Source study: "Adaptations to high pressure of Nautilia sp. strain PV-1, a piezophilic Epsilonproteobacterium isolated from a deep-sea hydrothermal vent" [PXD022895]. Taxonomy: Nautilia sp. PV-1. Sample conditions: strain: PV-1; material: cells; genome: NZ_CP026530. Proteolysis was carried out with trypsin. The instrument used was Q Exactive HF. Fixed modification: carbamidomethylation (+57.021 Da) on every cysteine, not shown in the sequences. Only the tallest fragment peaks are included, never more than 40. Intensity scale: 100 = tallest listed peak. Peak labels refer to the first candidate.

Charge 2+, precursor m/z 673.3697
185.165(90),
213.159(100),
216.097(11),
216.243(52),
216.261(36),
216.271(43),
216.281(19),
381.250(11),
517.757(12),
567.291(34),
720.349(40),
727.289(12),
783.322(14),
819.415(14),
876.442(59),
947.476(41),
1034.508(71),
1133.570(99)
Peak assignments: [(720.35, "y7"), (819.42, "y8"), (876.44, "y9"), (947.48, "y10"), (1034.51, "y11"), (517.76, "y11++"), (1133.57, "y12"), (567.29, "y12++"), (213.16, "b2"), (381.25, "b4-H2O"), (185.17, "a2"), (216.10, "internal-SAG")]
Putative IDs:
1) IVVSAGVGEGSKDK	probable
Modifications: none | Elemental formula: C57H100N16O21 | Monoisotopic mass: 1344.7249 Da | Error: -0.0 ppm